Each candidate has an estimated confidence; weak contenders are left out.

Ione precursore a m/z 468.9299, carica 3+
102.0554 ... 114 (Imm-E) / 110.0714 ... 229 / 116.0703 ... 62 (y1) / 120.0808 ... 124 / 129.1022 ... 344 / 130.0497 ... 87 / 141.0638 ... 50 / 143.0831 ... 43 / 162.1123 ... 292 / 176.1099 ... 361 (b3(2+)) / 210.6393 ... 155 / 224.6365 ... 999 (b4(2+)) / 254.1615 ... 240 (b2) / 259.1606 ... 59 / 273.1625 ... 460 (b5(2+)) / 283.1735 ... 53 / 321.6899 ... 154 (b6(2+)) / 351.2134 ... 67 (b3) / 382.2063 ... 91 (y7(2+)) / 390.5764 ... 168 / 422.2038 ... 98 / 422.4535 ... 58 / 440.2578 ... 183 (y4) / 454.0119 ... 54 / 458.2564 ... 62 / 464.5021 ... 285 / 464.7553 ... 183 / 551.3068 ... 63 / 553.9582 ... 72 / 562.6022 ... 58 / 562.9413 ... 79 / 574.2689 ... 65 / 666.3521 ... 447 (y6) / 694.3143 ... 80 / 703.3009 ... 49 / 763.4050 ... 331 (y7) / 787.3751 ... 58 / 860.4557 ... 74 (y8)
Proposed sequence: RPPPPPPPEPARP (confidence 0.99)
Mods: none; Molecular formula: C65H101N19O16; Monoisotopic mass: 1403.7674 Da; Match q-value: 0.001; Protein match: Latent-transforming growth factor beta-binding protein 1 (LTBP1, Q14766); Residues: 99-111; Observed mass: 1403.768 Da

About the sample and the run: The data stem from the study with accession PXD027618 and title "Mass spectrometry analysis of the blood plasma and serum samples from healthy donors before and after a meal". Organism of origin: Homo sapiens. Recorded for this sample: material: blood serum; clinical group: healthy; extract: endogenous peptides (below 10 kDa ultrafiltrate, C18 desalted). Digestion enzyme: none used. Acquisition instrument: Q Exactive HF.